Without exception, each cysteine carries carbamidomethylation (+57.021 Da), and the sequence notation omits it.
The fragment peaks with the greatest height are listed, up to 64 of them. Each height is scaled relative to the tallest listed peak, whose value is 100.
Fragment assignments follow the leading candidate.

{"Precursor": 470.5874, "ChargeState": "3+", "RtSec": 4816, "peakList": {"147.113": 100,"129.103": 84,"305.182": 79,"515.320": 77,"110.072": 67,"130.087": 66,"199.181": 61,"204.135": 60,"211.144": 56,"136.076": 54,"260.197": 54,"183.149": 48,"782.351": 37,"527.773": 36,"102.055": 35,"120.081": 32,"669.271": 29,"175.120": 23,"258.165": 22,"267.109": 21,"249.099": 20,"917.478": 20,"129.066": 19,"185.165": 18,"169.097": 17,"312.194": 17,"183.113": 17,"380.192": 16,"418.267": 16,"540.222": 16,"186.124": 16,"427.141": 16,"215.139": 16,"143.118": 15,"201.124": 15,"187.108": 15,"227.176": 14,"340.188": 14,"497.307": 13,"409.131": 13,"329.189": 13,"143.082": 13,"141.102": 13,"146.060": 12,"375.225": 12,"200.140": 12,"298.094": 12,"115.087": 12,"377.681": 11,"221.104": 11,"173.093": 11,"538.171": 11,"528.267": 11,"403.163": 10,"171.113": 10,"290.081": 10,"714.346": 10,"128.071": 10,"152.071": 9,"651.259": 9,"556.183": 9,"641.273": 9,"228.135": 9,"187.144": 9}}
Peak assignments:
y1 +K	147.113
y2 +G	204.135
y3 +T	305.182
y4 +L	418.267
y5 +P	515.320
y5 2+	258.165
y8 +CEL	917.478
y9 2+ +H	527.773
b2 +IL	227.176
b6	782.351
y1-H2O	129.103
y1-NH3	130.087
y2-H2O	186.124
y2-NH3	187.108
y4-NH3 2+	201.124
y5-H2O	497.307
a2	199.181
internal-LP-CO	183.149
internal-LT-CO	187.144
internal-LP	211.144
internal-LT	215.139
internal-EH-H2O	249.099
internal-EH	267.109
internal-CE	290.081
internal-PLT	312.194
internal-ELP	340.188
internal-LEH	380.192
internal-CEL	403.163
internal-EHC-H2O	409.131
internal-EHC	427.141
internal-LEHC	540.222
internal-EHCE	556.183
immonium E	102.055
immonium H	110.072
Candidate: ILEHCELPLTGK
Match confidence: very strong
Mods: only the fixed ones; Calculated mass: 1408.7384 Da; Matched intensity: 69%; Backbone bonds with an ion: 9 of 11; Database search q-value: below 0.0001; Protein: Probable succinyl-CoA:3-ketoacid coenzyme A transferase, mitochondrial (C05C10.3, Q09450); Residues: 450-461; Taxon: Caenorhabditis elegans; Neutral mass: 1408.740 Da; Residues the ladder does not order: C5-E6

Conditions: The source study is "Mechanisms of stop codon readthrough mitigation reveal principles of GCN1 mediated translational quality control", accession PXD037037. Species listed for the study: Caenorhabditis elegans and Homo sapiens. Digestion protease: trypsin. MS2 spectra: HCD, acquired on Q Exactive HF.